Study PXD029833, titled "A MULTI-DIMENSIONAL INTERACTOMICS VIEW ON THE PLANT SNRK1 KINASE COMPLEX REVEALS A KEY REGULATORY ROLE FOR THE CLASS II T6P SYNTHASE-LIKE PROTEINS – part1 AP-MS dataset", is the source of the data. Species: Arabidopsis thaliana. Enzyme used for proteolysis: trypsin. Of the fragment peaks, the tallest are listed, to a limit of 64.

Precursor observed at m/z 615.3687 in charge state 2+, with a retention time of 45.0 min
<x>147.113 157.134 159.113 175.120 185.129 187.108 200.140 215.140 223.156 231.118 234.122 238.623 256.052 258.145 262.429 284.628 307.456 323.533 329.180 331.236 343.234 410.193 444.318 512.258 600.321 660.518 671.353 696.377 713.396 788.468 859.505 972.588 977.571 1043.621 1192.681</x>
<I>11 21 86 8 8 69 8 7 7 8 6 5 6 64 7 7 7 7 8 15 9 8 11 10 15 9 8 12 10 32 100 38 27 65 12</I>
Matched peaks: y1 +K at 147.11 | y3 +AL at 331.24 | y4 +L at 444.32 | y7 +NMV at 788.47 | y8 +A at 859.51 | y9 +I at 972.59 | y10 +A at 1043.62 | b2 +SV at 187.11 | b3 +A at 258.15 | a2 at 159.11 | int AI-CO at 157.13 | int AI at 185.13 | int MV at 231.12
Assignment: SVAIANMVLALK (99%)
Modifications: none | Matched intensity: 72% | Bond coverage: 7 of 11 | Observed mass: 1228.723 Da | Order not shown by the fragments: S1-V2, N6-V8, A10-L11